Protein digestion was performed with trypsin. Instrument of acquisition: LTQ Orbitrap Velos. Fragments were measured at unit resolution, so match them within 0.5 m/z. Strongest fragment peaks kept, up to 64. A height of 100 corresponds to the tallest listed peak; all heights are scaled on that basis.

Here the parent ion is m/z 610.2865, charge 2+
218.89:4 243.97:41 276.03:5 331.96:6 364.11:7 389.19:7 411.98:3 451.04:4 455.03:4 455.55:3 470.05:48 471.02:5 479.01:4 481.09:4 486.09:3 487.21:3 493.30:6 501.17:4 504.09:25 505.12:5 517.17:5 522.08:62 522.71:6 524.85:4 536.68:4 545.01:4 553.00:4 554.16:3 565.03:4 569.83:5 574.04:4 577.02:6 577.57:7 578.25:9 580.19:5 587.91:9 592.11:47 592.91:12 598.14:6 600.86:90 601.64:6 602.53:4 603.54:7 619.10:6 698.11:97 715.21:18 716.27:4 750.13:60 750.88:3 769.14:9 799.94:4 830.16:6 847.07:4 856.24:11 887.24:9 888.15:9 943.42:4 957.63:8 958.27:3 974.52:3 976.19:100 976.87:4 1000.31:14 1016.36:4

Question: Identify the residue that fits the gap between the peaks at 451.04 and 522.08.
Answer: Gap: 71.04 | Match: alanine (A) | Residue mass: 71.04

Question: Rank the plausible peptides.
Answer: {"YVTSAPMPEPQ": 0.99}

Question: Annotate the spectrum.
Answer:
976.19	b9
698.11	y6
600.86	precursor-18^2
522.08	b5
750.13	b7
470.05	y4
243.97	y2
504.09	b5-18
856.24	y8
769.14	y7
364.11	b3
619.10	b6
471.02	y4+i
505.12	b5-18+i
451.04	b4
958.27	b9-18

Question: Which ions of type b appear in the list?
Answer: b3, b4, b5, b6, b7 and b9.

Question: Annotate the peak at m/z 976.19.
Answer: That's b9 at m/z 976.19, in other words the first 9 residues (YVTSAPMPE), charge 1+.

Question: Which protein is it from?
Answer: Immunoglobulin heavy constant mu (IGHM, P01871), residues 377 to 387; number of other genes with the same peptide: 1.

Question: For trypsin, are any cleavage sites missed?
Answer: None present.